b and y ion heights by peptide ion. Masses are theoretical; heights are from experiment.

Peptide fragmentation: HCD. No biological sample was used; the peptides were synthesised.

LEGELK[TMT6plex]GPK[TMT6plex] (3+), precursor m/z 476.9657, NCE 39
237.168 | 5 <y2²⁺>; 243.134 | 22 <b2>; 300.155 | 9 <b3>; 376.276 | 16 <y1>; 429.198 | 2 <b4>; 444.308 | 43 <y4²⁺>
473.328 | 21 <y2>; 500.850 | 31 <y5²⁺>; 530.350 | 39 <y3>; 565.371 | 8 <y6²⁺>; 593.882 | 100 <y7²⁺>; 658.403 | 38 <y8²⁺>

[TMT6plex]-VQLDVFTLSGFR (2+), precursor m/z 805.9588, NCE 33
175.119 | 34 <y1>; 329.239 | 67 <b1>; 379.209 | 9 <y3>; 457.297 | 48 <b2>; 466.241 | 9 <y4>; 570.381 | 10 <b3>
579.325 | 8 <y5>; 680.373 | 9 <y6>; 685.408 | 99 <b4>; 784.477 | 48 <b5>; 827.441 | 18 <y7>; 926.509 | 100 <y8>
931.545 | 30 <b6>; 1032.593 | 22 <b7>; 1041.536 | 39 <y9>; 1145.677 | 9 <b8>; 1154.620 | 30 <y10>; 1232.709 | 8 <b9>
1282.679 | 76 <y11>; 1289.730 | 3 <b10>; 1436.799 | 15 <b11>

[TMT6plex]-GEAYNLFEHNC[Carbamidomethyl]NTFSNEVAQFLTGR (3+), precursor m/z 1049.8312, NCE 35
175.119 | 21 <y1>; 232.140 | 12 <y2>; 287.192 | 4 <b1>; 333.188 | 19 <y3>; 416.234 | 15 <b2>; 446.272 | 19 <y4>
487.271 | 22 <b3>; 593.341 | 22 <y5>; 645.819 | 25 <b9²⁺>; 650.335 | 35 <b4>; 702.841 | 29 <b10²⁺>; 721.399 | 17 <y6>
764.378 | 96 <b5>; 782.856 | 11 <b11²⁺>; 792.436 | 40 <y7>; 839.878 | 13 <b12²⁺>; 877.462 | 80 <b6>; 890.402 | 9 <b13²⁺>
891.505 | 27 <y8>; 997.961 | 5 <y17²⁺>; 1020.547 | 17 <y9>; 1024.530 | 53 <b7>; 1064.473 | 6 <b16²⁺>; 1128.995 | 12 <b17²⁺>
1134.590 | 26 <y10>; 1153.573 | 100 <b8>; 1178.529 | 6 <b18²⁺>; 1221.622 | 61 <y11>; 1290.632 | 10 <b9>; 1368.691 | 44 <y12>
1404.675 | 5 <b10>; 1469.738 | 26 <y13>; 1583.781 | 23 <y14>; 1743.812 | 24 <y15>; 1857.855 | 21 <y16>

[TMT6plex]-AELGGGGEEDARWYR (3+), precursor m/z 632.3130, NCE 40
175.119 | 51 <y1>; 301.207 | 19 <b1>; 338.182 | 13 <y2>; 340.685 | 3 <y4²⁺>; 376.204 | 100 <y5²⁺>; 430.250 | 54 <b2>
433.717 | 9 <y6²⁺>; 498.238 | 6 <y7²⁺>; 524.262 | 30 <y3>; 543.334 | 20 <b3>; 562.760 | 1 <y8²⁺>; 591.270 | 1 <y9²⁺>
600.355 | 17 <b4>; 619.781 | 2 <y10²⁺>; 648.292 | 3 <y11²⁺>; 657.377 | 14 <b5>; 676.803 | 10 <y12²⁺>; 686.339 | 7 <b12²⁺>
714.398 | 15 <b6>; 733.345 | 14 <y13²⁺>; 751.400 | 9 <y5>; 771.420 | 21 <b7>; 797.866 | 5 <y14²⁺>; 860.910 | 5 <b14²⁺>
866.427 | 2 <y6>; 900.462 | 12 <b8>; 1029.505 | 5 <b9>; 1144.532 | 16 <b10>; 1215.569 | 2 <b11>; 1352.598 | 3 <y12>

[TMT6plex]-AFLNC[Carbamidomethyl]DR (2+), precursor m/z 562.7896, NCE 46
175.119 | 100 <y1>; 290.146 | 8 <y2>; 301.207 | 39 <b1>; 448.276 | 54 <b2>; 450.177 | 5 <y3>; 561.360 | 18 <b3>
564.219 | 6 <y4>; 675.403 | 9 <b4>; 677.304 | 7 <y5>; 824.372 | 6 <y6>

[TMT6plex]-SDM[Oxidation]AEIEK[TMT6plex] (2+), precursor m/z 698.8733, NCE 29
317.202 | 17 <b1>; 376.276 | 50 <y1>; 432.229 | 100 <b2>; 505.318 | 24 <y2>; 579.265 | 10 <b3>; 618.402 | 31 <y3>
650.302 | 7 <b4>; 747.445 | 12 <y4>; 779.344 | 12 <b5>; 818.482 | 16 <y5>; 892.428 | 11 <b6>; 965.518 | 20 <y6>
1021.471 | 15 <b7>

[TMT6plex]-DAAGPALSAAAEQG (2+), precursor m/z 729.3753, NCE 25
204.098 | 100 <y2>; 333.140 | 33 <y3>; 345.197 | 3 <b1>; 404.178 | 23 <y4>; 416.234 | 7 <b2>; 475.215 | 13 <y5>
487.271 | 27 <b3>; 544.293 | 23 <b4>; 546.252 | 10 <y6>; 633.284 | 13 <y7>; 712.383 | 60 <b6>; 825.467 | 90 <b7>
912.499 | 47 <b8>; 983.536 | 57 <b9>; 1054.573 | 87 <b10>; 1125.610 | 83 <b11>; 1254.653 | 80 <b12>

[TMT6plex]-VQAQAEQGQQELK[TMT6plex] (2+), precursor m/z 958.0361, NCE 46
329.239 | 99 <b1>; 376.276 | 46 <y1>; 457.297 | 100 <b2>; 489.360 | 23 <y2>; 528.334 | 43 <b3>; 618.402 | 9 <y3>
656.393 | 44 <b4>; 727.430 | 17 <b5>; 746.461 | 4 <y4>; 856.473 | 12 <b6>; 874.520 | 2 <y5>; 931.541 | 3 <y6>
984.531 | 4 <b7>; 1041.553 | 3 <b8>; 1059.600 | 1 <y7>; 1169.611 | 1 <b9>

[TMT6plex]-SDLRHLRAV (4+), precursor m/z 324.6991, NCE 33
118.086 | 3 <y1>; 189.123 | 2 <y2>; 288.856 | 18 <y7³⁺>; 298.187 | 8 <y5²⁺>; 317.202 | 18 <b1>; 327.198 | 4 <y8³⁺>
345.224 | 22 <y3>; 351.211 | 16 <b4²⁺>; 369.891 | 2 <b7³⁺>; 376.238 | 16 <y6²⁺>; 393.570 | 1 <b8³⁺>; 419.740 | 6 <b5²⁺>
432.229 | 100 <b2>; 432.780 | 6 <y7²⁺>; 458.309 | 29 <y4>; 476.282 | 1 <b6²⁺>; 490.293 | 3 <y8²⁺>; 545.313 | 4 <b3>
595.367 | 6 <y5>; 701.414 | 2 <b4>

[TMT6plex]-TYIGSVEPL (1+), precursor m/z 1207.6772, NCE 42
132.102 | 2 <y1>; 229.155 | 10 <y2>; 331.218 | 100 <b1>; 494.281 | 75 <b2>; 607.365 | 23 <b3>; 664.387 | 37 <b4>
751.419 | 24 <b5>; 850.487 | 2 <b6>

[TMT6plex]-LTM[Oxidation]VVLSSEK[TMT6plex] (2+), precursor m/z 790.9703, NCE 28
343.254 | 100 <b1>; 376.276 | 82 <y1>; 444.302 | 41 <b2>; 505.318 | 23 <y2>; 591.337 | 31 <b3>; 592.350 | 37 <y3>
679.382 | 79 <y4>; 690.406 | 30 <b4>; 789.474 | 50 <b5>; 792.466 | 77 <y5>; 891.535 | 53 <y6>; 902.558 | 26 <b6>
989.590 | 14 <b7>; 990.603 | 23 <y7>; 1137.639 | 8 <y8>; 1205.665 | 14 <b9>; 1238.686 | 22 <y9>

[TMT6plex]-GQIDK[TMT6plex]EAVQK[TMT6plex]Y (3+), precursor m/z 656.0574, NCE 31
565.335 | 20 <b6²⁺>; 600.853 | 20 <b7²⁺>; 643.361 | 60 <b4>; 662.405 | 100 <y7²⁺>; 667.398 | 20 <y3>